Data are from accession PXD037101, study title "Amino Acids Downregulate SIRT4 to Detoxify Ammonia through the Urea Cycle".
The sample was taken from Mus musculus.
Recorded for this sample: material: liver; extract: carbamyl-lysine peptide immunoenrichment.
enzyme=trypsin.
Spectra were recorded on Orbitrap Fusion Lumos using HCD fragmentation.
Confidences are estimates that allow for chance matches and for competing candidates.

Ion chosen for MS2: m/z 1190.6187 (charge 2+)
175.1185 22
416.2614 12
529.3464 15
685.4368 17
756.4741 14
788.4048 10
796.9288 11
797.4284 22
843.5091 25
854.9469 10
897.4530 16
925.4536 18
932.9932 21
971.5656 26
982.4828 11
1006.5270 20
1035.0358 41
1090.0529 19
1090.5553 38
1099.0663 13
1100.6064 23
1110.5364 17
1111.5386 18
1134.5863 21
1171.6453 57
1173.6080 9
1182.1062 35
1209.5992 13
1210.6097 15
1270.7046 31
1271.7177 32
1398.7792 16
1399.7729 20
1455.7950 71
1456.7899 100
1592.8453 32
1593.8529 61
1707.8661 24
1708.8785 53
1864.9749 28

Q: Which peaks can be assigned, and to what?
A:
| m/z | ion |
|---|---|
| 175.1185 | y_1 |
| 416.2614 | y_3 |
| 529.3464 | y_4 |
| 685.4368 | y_6 |
| 756.4741 | y_7 |
| 843.5091 | y_8 |
| 971.5656 | y_9 |
| 1100.6064 | y_10 |
| 1171.6453 | y_11 |
| 1270.7046 | y_12 |
| 1398.7792 | y_13 |
| 1455.7950 | y_14 |
| 1592.8453 | y_15 |
| 796.9288 | y_15 2+ |
| 1707.8661 | y_16 |
| 788.4048 | b_8 |
| 925.4536 | b_9 |
| 982.4828 | b_10 |
| 1110.5364 | b_11 |
| 1209.5992 | b_12 |
| 1090.0529 | y_21-NH3 2+ |
| 897.4530 | a_9 |
| 1182.1062 | precursor-NH3 2+ |
| 1090.5553 | y_21-NH3 2+ isotope |
| 1111.5386 | b_11 isotope |
| 1210.6097 | b_12 isotope |
| 1271.7177 | y_12 isotope |
| 1399.7729 | y_13 isotope |
| 1456.7899 | y_14 isotope |

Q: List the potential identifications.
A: LAQGFGVDHGQVAEQSAGVLQLR, probability 99%

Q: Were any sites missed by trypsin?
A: Zero missed sites.

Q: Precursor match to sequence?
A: By calculation the m/z is 1190.6220, which means an error of -2.8 ppm.

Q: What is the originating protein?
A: Malonyl-CoA decarboxylase, mitochondrial (Mlycd, Q99J39), residues 90 to 112.